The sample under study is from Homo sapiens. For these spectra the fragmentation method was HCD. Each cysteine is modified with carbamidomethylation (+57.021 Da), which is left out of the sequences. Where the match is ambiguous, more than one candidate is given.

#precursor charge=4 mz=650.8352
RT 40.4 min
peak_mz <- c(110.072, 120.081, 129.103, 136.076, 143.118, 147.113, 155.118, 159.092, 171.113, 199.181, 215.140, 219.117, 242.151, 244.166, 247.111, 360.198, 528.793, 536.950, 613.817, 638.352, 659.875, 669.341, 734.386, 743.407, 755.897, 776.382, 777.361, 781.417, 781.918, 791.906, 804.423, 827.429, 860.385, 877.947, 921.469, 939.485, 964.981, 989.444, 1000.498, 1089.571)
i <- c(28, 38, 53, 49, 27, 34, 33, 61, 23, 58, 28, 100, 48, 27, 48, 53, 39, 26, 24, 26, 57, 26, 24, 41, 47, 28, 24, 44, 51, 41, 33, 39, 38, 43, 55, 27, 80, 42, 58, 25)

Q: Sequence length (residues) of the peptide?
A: The peptide has 25 residues.

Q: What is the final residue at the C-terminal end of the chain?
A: Lysine (K).

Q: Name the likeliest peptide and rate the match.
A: M[Oxidation]VLAGLASSTADIQHNTVHYGSALK
Confidence: 99%

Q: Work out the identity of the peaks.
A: 219.117: a2+, 964.981: y18++, 1000.498: y19++, 921.469: y17++, 129.103: y1-H2O+, 360.198: b3+, 136.076: imm. Y, 242.151: internal IQ, 247.111: b2+, 877.947: y16++, 791.906: y14++, 827.429: y15++, 147.113: y1+, 110.072: imm. H, 143.118: internal GL-CO, 669.341: y12-NH3++, 638.352: y6+, 1089.571: y10+, 734.386: y13++, 613.817: y11++, 171.113: internal GL